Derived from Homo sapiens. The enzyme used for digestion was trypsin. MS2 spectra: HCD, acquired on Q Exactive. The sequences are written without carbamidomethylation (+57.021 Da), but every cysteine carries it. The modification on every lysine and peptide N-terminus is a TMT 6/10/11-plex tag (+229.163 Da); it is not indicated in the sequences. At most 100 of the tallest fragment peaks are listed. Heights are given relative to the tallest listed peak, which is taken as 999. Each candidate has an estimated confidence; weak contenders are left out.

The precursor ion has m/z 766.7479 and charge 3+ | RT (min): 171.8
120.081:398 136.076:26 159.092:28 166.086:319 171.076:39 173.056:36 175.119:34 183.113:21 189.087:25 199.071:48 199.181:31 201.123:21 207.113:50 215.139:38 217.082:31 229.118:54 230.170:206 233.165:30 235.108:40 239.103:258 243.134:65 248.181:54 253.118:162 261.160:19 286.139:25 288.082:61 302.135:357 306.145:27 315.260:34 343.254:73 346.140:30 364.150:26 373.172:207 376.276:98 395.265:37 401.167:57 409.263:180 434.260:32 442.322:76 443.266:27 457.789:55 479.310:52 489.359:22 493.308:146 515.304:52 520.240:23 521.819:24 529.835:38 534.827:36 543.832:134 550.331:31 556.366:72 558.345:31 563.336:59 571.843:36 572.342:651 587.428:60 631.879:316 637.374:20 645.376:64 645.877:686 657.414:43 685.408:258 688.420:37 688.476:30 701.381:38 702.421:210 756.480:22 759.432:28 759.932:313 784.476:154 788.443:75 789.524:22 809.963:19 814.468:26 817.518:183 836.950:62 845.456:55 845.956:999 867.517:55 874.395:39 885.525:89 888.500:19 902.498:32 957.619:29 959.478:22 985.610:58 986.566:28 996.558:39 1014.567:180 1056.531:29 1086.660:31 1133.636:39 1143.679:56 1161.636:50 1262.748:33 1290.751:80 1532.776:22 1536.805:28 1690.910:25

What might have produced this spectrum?
KTEPATGFIDGDLIESF
Assignment confidence: 99%
Other possibilities: n/a

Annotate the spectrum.
120.081 → imm. F
166.086 → y1
173.056 → internal DG
189.087 → internal ES-CO
199.071 → internal ES-H2O
201.123 → internal ID-CO
215.139 → internal IE-CO
217.082 → internal ES
229.118 → internal ID
230.170 → cleaved tag
233.165 → internal FI-CO
235.108 → y2-H2O
243.134 → internal IE
253.118 → y2
261.160 → internal FI
286.139 → internal IDG
288.082 → internal DGD
306.145 → internal TGF
364.150 → y3-H2O
401.167 → internal IDGD
409.263 → b3^2+
457.789 → b4^2+
493.308 → b5^2+
534.827 → b6-H2O^2+
543.832 → b6^2+
563.336 → b7-H2O^2+
572.342 → b7^2+
587.428 → b1
645.877 → b8^2+
688.476 → b2
702.421 → b9^2+
759.932 → b10^2+
788.443 → b11^2+
789.524 → a3
817.518 → b3
836.950 → b12-H2O^2+
845.956 → b12^2+
902.498 → b13^2+
957.619 → a5
985.610 → b5
1086.660 → b6
1143.679 → b7
1262.748 → a8
1290.751 → b8
1690.910 → b12

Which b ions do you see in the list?
b1, b2, b3, b4, b5, b6, b7, b8, b9, b10, b11, b12 and b13.